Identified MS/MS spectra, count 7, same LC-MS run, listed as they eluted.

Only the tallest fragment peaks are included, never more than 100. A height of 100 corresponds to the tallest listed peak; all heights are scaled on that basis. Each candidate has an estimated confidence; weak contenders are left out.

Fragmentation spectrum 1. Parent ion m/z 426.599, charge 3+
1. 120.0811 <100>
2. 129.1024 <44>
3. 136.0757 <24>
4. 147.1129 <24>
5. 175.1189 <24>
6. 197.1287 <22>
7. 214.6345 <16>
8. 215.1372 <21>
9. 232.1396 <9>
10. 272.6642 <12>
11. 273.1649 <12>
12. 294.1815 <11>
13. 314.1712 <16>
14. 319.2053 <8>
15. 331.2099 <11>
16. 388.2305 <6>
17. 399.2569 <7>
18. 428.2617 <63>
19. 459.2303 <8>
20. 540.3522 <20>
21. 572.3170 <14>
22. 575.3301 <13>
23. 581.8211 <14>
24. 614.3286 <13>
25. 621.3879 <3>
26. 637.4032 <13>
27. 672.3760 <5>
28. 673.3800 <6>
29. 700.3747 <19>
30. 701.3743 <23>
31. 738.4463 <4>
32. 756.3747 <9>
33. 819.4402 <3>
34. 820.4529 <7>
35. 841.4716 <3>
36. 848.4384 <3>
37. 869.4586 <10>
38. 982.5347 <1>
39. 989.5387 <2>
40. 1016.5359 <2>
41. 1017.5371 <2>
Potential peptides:
* LEAIITPPPAKK: fairly high
Mods: none
Formula: C60H104N14O16
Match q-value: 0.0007
Precursor neutral mass: 1276.775 Da
Residues whose order the peaks leave open: L1-A3, I4-T6, P8-K11
Annotation: y1 147.11, y5 540.35, y6 637.40, y6++ 319.21, b3 314.17, b7 738.45, y1-H2O 129.10, a2 215.14
Probably co-isolated: SSRAGLQFPVGR (3+, m/z 425.57): y1 175.12, y2 232.14, y3 331.21, y4 428.26, b5 459.23, b6 572.32, y5 575.33, b7 700.37

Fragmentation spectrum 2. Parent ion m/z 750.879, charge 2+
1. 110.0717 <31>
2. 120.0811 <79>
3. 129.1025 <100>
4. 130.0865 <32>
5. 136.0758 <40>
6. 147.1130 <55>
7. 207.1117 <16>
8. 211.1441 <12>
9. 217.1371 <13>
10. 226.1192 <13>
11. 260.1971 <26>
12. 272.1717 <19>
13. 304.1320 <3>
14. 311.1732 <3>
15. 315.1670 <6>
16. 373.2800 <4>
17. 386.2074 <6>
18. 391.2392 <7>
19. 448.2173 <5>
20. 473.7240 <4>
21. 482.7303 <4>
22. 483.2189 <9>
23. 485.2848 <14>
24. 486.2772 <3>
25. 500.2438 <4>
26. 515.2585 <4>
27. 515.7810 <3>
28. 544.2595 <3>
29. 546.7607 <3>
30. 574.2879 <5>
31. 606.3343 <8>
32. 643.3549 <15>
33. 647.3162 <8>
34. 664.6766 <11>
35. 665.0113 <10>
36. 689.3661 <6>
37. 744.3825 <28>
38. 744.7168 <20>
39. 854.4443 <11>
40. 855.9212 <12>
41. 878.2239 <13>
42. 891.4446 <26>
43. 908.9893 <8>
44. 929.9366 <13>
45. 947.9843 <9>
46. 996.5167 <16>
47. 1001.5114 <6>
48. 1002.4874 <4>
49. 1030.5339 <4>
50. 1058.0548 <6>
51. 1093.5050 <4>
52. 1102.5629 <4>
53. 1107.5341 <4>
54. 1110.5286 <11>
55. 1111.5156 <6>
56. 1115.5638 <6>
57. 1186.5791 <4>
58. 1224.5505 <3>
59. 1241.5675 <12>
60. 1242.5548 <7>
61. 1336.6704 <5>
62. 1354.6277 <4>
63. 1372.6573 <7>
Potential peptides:
* KGEANFFTSQMIK: high
Mods: none
Formula: C67H105N17O20S
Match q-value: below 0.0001
Precursor neutral mass: 1499.743 Da
Residues whose order the peaks leave open: G2-E3, F7-T8, S9-Q10
Annotation: y1 147.11, y2 260.20, y3 391.24, y5 606.33, y7 854.44, y8 1001.51, y9 1115.56, y10 1186.58, y12 1372.66, b3 315.17, b4 386.21, b5 500.24, b6 647.32, b8++ 448.22, b10 1110.53, b11 1241.57, b12 1354.63, y1-H2O 129.10, y1-NH3 130.09, y6-H2O 689.37, b5-NH3 483.22, b9-H2O++ 482.73, b10-NH3 1093.51, b10-H2O++ 546.76, b11-NH3 1224.55, F immonium 120.08

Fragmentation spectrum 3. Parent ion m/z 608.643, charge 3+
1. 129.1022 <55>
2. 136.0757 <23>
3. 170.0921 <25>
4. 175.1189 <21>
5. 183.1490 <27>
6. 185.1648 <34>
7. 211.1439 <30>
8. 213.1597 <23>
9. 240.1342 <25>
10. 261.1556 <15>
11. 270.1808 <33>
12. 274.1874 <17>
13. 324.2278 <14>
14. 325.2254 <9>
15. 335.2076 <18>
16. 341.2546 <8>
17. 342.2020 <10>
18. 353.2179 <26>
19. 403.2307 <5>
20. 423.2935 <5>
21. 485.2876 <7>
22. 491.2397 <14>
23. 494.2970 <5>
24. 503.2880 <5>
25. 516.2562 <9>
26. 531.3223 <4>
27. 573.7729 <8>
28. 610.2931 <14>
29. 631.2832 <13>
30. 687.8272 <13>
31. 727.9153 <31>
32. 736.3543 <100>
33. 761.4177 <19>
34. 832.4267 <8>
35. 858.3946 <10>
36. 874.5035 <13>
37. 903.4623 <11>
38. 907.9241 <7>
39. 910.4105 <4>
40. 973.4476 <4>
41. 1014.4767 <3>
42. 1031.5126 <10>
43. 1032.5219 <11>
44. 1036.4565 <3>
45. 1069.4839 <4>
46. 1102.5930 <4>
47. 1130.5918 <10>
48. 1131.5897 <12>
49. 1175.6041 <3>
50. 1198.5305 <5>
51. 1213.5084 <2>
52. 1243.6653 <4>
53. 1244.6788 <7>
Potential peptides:
* (pyro)-QKLPLDDLDREDEVR: high
Mods: cyclisation to pyroglutamate on the N-terminus
Formula: C77H126N22O29
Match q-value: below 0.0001
Precursor neutral mass: 1822.907 Da
Residues whose order the peaks leave open: Q1-K2, L8-D12
Annotation: y1 175.12, y2 274.19, y3 403.23, y8 1031.51, y8++ 516.26, y9++ 573.77, y10++ 631.28, y11++ 687.83, y12++ 736.35, y12+++ 491.24, b2 240.13, b3 353.22, y8-NH3 1014.48, b3-H2O 335.21, a3 325.23, LPL internal 324.23, y8 M+1 1032.52

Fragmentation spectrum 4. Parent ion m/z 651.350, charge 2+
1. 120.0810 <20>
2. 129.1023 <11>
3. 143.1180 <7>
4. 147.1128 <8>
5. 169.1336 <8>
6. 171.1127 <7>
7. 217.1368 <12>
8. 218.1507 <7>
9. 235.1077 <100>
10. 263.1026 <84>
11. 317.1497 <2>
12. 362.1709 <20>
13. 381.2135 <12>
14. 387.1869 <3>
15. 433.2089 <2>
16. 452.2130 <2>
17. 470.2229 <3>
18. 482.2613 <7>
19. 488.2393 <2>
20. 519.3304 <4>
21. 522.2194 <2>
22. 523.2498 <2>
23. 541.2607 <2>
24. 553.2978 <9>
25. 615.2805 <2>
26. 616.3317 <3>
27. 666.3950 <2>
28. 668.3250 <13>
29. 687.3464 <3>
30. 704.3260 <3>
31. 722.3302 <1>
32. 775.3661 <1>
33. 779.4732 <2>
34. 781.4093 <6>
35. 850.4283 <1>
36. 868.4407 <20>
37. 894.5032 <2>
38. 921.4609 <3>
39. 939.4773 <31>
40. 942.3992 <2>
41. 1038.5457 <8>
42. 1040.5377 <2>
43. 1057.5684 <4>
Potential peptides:
* IMYDIFPFKK: fairly high
Mods: none
Formula: C65H96N12O14S
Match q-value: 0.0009
Precursor neutral mass: 1300.685 Da
Residues whose order the peaks leave open: I1-M2, P7-K9
Annotation: y1 147.11, y4 519.33, y5 666.40, y6 779.47, y7 894.50, y8 1057.57, y1-H2O 129.10, y8-NH3 1040.54, a2 217.14, F immonium 120.08

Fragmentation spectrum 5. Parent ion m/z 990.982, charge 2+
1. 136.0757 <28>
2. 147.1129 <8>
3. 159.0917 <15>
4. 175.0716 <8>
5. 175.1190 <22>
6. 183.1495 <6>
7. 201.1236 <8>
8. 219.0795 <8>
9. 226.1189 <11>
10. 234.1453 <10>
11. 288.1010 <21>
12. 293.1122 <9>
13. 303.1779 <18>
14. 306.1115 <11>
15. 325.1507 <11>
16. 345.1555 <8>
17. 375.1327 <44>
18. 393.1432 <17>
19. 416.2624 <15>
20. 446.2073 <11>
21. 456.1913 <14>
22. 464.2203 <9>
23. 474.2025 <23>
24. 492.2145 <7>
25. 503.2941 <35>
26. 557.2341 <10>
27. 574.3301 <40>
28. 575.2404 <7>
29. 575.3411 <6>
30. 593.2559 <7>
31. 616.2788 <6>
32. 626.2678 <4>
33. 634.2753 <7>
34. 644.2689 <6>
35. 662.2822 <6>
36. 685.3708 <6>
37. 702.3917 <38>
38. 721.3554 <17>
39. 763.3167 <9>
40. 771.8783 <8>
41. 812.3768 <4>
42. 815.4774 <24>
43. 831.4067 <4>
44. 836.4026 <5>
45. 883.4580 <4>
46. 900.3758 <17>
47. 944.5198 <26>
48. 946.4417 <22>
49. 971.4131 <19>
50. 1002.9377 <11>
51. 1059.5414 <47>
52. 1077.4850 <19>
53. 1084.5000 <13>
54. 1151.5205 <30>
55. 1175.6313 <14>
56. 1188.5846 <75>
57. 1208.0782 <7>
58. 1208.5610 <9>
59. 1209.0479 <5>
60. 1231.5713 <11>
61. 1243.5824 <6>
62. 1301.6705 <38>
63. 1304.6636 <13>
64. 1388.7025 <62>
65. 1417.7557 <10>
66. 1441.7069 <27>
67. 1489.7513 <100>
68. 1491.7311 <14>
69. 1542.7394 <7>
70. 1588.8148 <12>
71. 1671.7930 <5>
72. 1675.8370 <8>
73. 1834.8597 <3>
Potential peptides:
* SSMSVTSLEDELQASIQR: high
Mods: none
Formula: C80H137N23O33S
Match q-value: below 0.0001
Precursor neutral mass: 1979.949 Da
Residues whose order the peaks leave open: none
Annotation: y1 175.12, y2 303.18, y3 416.26, y4 503.29, y5 574.33, y6 702.39, y7 815.48, y8 944.52, y9 1059.54, y10 1188.58, y11 1301.67, y12 1388.70, y13 1489.75, y14 1588.81, y15 1675.84, b2 175.07, b3 306.11, b4 393.14, b5 492.21, b6 593.26, y6-NH3 685.37, b3-H2O 288.10, b4-H2O 375.13, b5-H2O 474.20, b7-H2O 662.28, a5 464.22, VT internal 201.12, SM internal 219.08

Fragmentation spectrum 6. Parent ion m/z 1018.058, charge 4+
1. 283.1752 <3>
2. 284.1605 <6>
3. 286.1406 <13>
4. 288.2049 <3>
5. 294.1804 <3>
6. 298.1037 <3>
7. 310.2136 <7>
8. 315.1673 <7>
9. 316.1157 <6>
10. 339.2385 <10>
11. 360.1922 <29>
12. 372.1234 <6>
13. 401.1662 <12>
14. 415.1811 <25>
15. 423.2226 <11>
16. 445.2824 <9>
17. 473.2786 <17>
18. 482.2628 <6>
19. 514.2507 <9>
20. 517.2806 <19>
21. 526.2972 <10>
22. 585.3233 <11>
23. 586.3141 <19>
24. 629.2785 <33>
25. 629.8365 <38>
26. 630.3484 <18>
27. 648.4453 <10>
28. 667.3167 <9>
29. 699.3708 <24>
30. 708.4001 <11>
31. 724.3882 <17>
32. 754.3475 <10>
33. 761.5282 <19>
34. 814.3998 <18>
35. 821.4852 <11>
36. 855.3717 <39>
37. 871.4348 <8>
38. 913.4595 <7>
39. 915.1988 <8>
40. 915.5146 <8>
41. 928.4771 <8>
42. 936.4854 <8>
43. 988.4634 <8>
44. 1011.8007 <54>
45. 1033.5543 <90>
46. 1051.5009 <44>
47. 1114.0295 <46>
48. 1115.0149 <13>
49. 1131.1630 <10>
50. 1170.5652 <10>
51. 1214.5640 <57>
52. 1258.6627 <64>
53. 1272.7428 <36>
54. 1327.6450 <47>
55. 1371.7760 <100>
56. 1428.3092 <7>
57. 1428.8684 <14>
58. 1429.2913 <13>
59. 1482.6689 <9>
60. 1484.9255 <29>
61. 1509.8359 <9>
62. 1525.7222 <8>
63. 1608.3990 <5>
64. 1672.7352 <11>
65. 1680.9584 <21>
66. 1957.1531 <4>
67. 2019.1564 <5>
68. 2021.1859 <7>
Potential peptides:
* VEGEVDPEPVYIPTPSVIEPIKPLVLPQPDLSSTTKGK: fairly high
Mods: none
Formula: C186H302N42O59
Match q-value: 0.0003
Precursor neutral mass: 4068.203 Da
Residues whose order the peaks leave open: V1-G3, P7-E8, P9-V10, P13-T14, P15-V17, I18-E19, P20-K22, P23-L26, P27-Q28, S32-K38
Annotation: y7 708.40, y8 821.49, y9 936.49, y10 1033.55, y10++ 517.28, y12 1258.66, y12++ 629.84, y16 1680.96, y19 2019.16, y21++ 1131.16, y24++ 1272.74, y26++ 1371.78, y27++ 1428.31, y28++ 1509.84, b3 286.14, b4 415.18, b5 514.25, b6 629.28, b8 855.37, b10 1051.50, b11 1214.56, b12 1327.65, b14 1525.72, PSV internal 284.16, EGE-H2O internal 298.10, PLV internal 310.21, EGE internal 316.12, PIK internal 339.24, PVY internal 360.19, GEVD internal 401.17, PEPV internal 423.22, PVYI internal 473.28, PTPSV internal 482.26, PIKPLV internal 648.45, PEPVYI internal 699.37

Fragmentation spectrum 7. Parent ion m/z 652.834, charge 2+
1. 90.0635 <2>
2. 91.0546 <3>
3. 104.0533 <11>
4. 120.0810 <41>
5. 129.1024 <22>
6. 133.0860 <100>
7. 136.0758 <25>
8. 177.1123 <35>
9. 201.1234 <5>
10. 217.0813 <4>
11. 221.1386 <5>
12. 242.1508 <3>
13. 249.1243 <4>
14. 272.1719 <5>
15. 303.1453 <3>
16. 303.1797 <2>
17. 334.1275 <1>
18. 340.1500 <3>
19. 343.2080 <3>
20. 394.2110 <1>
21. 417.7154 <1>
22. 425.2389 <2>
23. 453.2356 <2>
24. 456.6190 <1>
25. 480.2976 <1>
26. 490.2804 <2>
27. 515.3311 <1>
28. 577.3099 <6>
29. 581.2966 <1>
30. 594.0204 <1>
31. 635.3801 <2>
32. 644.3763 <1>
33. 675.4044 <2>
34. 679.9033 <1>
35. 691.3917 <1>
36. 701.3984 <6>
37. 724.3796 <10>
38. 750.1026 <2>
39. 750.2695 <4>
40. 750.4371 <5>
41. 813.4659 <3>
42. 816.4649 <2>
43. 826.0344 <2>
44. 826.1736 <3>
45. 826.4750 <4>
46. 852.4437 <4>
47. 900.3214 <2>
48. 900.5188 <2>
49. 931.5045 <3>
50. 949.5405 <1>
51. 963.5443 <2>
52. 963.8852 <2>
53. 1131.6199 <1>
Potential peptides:
* (pyro)-QIDLQFSFAPR: high
Mods: cyclisation to pyroglutamate on the N-terminus
Formula: C61H89N15O17
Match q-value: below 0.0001
Precursor neutral mass: 1303.653 Da
Residues whose order the peaks leave open: Q1-D3, P10-R11
Annotation: y2 272.17, y3 343.21, y4 490.28, y5 577.31, y6 724.38, y7 852.44, b3 340.15, b4 453.24, b5 581.30, y7-H2O++ 417.72, a4 425.24, F immonium 120.08
Probably co-isolated: MMAIAPNVTVMVGELVGAR (3+, m/z 653.68): y3 303.18, b3 334.13, y5 515.33, y6 644.38, y7 701.40, y9 931.50, y11 1131.62

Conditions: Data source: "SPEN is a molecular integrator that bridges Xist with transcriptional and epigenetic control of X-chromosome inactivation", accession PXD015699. Material from Mus musculus was analysed. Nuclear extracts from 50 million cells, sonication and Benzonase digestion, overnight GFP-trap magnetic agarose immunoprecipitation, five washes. Sample conditions: material: nuclear extract; extract: GFP-trap immunoprecipitate. Digested with trypsin. Spectra were recorded on Q Exactive HF-X using HCD fragmentation.